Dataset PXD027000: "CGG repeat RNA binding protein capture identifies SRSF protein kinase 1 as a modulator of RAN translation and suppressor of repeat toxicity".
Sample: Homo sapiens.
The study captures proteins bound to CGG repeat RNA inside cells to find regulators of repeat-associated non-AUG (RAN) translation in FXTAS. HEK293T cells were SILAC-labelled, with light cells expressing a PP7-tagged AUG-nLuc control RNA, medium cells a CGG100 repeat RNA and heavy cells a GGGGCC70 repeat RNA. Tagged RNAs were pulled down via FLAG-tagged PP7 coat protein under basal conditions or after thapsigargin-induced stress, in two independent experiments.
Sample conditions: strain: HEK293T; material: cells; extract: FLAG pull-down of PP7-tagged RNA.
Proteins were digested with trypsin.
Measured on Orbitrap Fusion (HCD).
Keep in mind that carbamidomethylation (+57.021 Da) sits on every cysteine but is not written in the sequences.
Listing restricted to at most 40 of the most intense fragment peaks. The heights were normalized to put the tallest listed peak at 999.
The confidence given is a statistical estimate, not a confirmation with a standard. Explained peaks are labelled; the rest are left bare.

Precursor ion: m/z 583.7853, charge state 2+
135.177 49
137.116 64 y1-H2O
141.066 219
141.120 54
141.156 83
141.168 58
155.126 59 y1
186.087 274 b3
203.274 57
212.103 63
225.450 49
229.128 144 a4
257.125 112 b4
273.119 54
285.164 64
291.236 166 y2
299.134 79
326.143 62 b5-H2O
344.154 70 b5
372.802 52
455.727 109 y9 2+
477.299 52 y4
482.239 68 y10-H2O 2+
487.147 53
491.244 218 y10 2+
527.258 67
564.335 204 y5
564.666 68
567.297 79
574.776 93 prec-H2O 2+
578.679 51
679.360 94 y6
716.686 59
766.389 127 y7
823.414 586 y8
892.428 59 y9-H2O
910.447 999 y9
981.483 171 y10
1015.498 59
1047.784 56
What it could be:
* GGAASGSDSADK(+8)K(+8) 99%
Chemical formula: C32[13C]12H75N11[15N]4O21
Theoretical neutral mass: 1165.5546 Da
Error: +1.2 ppm
Bond coverage: 9 of 12
Order not shown by the fragments: G1-A3, A10-D11